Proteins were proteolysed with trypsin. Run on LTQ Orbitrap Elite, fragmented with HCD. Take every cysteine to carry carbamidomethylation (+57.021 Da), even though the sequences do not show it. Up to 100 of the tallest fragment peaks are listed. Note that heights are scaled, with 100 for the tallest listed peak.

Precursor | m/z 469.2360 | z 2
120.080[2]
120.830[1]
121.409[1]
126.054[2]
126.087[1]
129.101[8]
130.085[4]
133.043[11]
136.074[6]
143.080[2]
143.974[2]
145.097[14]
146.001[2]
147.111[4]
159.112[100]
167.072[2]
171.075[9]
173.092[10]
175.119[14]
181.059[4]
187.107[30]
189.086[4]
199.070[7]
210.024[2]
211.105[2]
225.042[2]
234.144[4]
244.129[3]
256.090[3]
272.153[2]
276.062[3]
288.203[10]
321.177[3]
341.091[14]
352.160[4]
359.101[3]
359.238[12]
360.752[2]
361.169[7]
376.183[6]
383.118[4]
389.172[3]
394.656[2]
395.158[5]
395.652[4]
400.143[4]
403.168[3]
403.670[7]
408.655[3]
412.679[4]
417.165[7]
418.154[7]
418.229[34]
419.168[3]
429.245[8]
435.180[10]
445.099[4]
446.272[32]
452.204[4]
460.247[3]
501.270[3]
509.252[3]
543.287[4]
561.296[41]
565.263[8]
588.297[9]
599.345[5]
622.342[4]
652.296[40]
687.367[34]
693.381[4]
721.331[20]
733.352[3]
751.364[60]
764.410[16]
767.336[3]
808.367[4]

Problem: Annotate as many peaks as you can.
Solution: 129.101 [y1-H2O], 130.085 [y1-NH3], 147.111 [y1], 159.112 [a2], 187.107 [b2], 234.144 [y2], 321.177 [y3], 376.183 [y7(2+)], 418.229 [y4], 565.263 [y5], 588.297 [y6-CH4SO], 652.296 [y6], 687.367 [y7-CH4SO], 733.352 [y7-H2O], 751.364 [y7]

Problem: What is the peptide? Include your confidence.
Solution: {"SVVSM(ox)PSSK": "99%"}

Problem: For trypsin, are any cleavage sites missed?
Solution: No missed sites.

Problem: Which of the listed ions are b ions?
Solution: b2.